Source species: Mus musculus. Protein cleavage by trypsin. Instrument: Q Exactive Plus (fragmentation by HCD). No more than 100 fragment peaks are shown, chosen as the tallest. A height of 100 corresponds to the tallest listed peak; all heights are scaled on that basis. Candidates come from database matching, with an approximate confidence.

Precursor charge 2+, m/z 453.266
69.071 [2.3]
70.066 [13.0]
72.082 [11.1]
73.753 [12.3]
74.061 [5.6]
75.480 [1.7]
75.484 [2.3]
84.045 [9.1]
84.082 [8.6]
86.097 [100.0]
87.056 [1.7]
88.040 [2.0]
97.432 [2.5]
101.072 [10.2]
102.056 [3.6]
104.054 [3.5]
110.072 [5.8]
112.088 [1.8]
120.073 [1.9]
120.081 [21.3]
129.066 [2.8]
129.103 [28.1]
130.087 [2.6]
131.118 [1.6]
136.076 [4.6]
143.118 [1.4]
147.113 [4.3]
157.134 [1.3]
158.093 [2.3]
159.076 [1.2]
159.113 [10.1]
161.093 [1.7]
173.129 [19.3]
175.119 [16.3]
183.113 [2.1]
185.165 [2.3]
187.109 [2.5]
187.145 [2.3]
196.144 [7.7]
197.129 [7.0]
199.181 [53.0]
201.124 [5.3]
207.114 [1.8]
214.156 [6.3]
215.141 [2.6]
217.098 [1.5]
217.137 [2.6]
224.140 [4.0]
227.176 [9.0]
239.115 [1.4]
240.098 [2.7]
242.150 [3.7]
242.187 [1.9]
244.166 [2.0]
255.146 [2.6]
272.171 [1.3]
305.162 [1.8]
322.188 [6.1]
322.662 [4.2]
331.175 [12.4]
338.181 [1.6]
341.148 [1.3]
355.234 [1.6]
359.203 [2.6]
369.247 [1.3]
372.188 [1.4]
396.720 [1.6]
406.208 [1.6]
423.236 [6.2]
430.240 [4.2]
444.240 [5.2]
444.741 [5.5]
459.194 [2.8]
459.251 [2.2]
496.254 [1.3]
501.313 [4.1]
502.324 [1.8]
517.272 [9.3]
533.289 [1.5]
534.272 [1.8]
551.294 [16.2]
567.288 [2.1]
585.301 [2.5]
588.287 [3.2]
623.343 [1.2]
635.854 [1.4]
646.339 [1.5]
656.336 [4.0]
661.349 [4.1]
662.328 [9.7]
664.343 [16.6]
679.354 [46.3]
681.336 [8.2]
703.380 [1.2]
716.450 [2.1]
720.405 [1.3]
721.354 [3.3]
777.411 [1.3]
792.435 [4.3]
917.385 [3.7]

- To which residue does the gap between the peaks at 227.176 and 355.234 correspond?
  The peaks are 128.058 apart, matching glutamine (Q) with residue mass 128.059.

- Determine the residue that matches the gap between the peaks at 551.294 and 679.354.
  The difference is 128.060, which corresponds to glutamine (Q), residue mass 128.059.

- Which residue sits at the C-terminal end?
  Arginine (R).

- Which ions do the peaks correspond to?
  74.061 -> imm(T), 84.045 -> imm(Q-NH3), 86.097 -> imm(L/I), 101.072 -> imm(Q), 112.088 -> imm(R-NH3), 120.081 -> imm(F), 158.093 -> y1-NH3, 175.119 -> y1, 199.181 -> a2, 214.156 -> internal IQ-CO, 227.176 -> b2, 242.150 -> internal IQ, 305.162 -> y2-NH3, 322.188 -> y2, 331.175 -> y5-H2O^2, 355.234 -> b3, 396.720 -> y6^2, 406.208 -> y3-NH3, 423.236 -> y3, 533.289 -> y4-H2O, 534.272 -> y4-NH3, 551.294 -> y4, 661.349 -> y5-H2O, 662.328 -> y5-NH3, 679.354 -> y5, 792.435 -> y6

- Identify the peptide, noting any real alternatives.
    LIQQTFR, probability 99%